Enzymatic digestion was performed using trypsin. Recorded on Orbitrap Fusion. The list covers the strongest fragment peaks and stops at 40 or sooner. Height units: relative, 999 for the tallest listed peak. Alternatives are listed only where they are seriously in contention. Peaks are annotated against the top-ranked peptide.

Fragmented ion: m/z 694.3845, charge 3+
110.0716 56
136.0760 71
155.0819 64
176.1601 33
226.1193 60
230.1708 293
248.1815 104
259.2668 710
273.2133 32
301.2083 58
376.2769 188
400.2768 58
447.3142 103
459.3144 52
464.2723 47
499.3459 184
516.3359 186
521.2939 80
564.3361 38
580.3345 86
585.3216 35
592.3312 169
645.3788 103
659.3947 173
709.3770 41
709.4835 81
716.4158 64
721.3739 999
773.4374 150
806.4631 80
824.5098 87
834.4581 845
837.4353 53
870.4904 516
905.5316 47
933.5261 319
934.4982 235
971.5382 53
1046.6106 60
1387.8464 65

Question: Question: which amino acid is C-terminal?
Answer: Lysine (K)

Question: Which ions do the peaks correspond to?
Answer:
376.2769,y1
580.3345,y3
709.3770,y4
837.4353,y6
934.4982,y7
301.2083,b1
464.2723,b2
521.2939,b3
592.3312,b4
721.3739,b5
834.4581,b6
933.5261,b7
1046.6106,b8
459.3144,y2-CH4SO
516.3359,y3-CH4SO
645.3788,y4-CH4SO
716.4158,y5-CH4SO
773.4374,y6-CH4SO
870.4904,y7-CH4SO
971.5382,y8-CH4SO
273.2133,a1
564.3361,a4
806.4631,a6
905.5316,a7
155.0819,int(PG)
226.1193,int(PGA)
136.0760,Y immonium
230.1708,intact tag

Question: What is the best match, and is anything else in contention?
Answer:
1. (+229.16)-AYGAELVLTPGAEGM(+15.99)K(+229.16): 99%